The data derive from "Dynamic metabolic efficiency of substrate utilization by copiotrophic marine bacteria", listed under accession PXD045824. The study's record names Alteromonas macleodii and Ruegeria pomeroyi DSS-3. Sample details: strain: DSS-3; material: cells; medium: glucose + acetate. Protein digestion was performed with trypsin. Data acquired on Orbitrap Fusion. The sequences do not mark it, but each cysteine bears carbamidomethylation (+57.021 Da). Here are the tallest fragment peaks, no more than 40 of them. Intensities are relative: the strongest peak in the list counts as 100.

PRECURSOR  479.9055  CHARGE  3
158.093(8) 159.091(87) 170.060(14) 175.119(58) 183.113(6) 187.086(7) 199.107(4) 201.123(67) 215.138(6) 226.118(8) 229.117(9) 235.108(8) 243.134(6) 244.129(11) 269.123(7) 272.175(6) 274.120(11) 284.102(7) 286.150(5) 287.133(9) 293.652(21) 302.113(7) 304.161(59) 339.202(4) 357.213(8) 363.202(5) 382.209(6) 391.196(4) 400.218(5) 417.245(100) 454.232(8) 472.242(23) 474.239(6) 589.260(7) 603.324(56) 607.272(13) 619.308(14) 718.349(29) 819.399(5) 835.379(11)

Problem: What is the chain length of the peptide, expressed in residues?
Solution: 11 residues long.

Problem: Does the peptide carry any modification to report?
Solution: No, none to report.

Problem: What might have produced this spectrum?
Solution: DLKDFTDWLER (99%)

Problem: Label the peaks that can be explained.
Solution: [(158.093, "y1-NH3"), (159.091, "imm. W"), (175.119, "y1"), (201.123, "a2"), (215.138, "internal LE-CO"), (229.117, "b2"), (243.134, "internal LE"), (244.129, "internal KD"), (274.120, "internal DW-CO"), (286.150, "y2-H2O"), (287.133, "y2-NH3"), (293.652, "y4-NH3^2"), (302.113, "internal DW"), (304.161, "y2"), (339.202, "b3-H2O"), (357.213, "b3"), (391.196, "internal KDF"), (400.218, "y3-NH3"), (417.245, "y3"), (454.232, "b4-H2O"), (472.242, "b4"), (603.324, "y4"), (619.308, "b5"), (718.349, "y5"), (819.399, "y6"), (835.379, "b7")]

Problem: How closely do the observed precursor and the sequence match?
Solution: The calculated m/z comes out at 479.9051, for an error of +0.7 ppm.

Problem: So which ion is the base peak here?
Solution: m/z 417.245: y3, the last 3 residues (LER), charge 1+.